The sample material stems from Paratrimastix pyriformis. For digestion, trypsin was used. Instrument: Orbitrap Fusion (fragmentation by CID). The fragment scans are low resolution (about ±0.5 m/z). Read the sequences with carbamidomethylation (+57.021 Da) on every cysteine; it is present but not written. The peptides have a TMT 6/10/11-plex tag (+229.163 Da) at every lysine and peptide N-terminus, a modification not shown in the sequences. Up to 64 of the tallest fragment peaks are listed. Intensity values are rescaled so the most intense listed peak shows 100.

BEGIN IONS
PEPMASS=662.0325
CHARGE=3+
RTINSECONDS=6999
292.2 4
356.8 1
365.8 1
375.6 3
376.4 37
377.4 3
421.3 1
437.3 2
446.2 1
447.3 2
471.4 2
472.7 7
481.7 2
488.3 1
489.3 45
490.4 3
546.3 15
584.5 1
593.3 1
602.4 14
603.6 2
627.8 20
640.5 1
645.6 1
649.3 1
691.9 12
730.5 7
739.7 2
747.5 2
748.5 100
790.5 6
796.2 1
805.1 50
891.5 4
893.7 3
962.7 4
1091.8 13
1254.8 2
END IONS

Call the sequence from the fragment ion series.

In neutral form, the 3+ precursor at m/z 662.0325 has a mass of 1983.076 Da.

Starting from water plus a proton (19.018), the y series reads from the C-terminus:
y1 376.4: +357.4 = K(+229.16)
y3 602.4: +226.0 = perhaps E + P, or L/I + L/I (order unknown)
y4 730.5: +128.1 = Q
y5 893.7: +163.2 = Y
Subtract the last y ion from the whole peptide (MH+): 1090.4 = a stretch that the mass alone does not identify

b ions read from the N-terminal end; the starting point is a proton (1.007):
b ion 790.5: +789.5 = a stretch that the mass alone does not identify
b ion 891.5: +101.0 = T
b ion 962.7: +71.2 = A
b ion 1254.8: +292.1 = perhaps E + Y (order unknown)

b 962.7 plus y 893.7 differs from the neutral mass plus two protons by 128.7 = E

Combined: [789.5 Da]TAEYQ[226.0 Da]K. These steps give only the mass of each gap.

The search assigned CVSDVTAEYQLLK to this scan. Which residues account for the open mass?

[TMT6plex]-C[Carbamidomethyl]VSDV weighs 789.389, for the gap of 789.5.
LL weighs 226.168, for the gap of 226.0.
Calculated mass 1983.075 Da; observed 1983.076 Da.

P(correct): 0.99
Peak assignments: y1 376.4, y1 13C 377.4, y5²⁺ 447.3, b7-H2O²⁺ 472.7, b7²⁺ 481.7, b2 or y2 489.3, b8²⁺ 546.3, y3 602.4, y3 13C 603.6, b9²⁺ 627.8, b10²⁺ 691.9, y4 730.5, y11²⁺ or b11²⁺ 748.5, b5 790.5, b12²⁺ 805.1, b6 891.5, y5 893.7, b7 962.7, b9 1254.8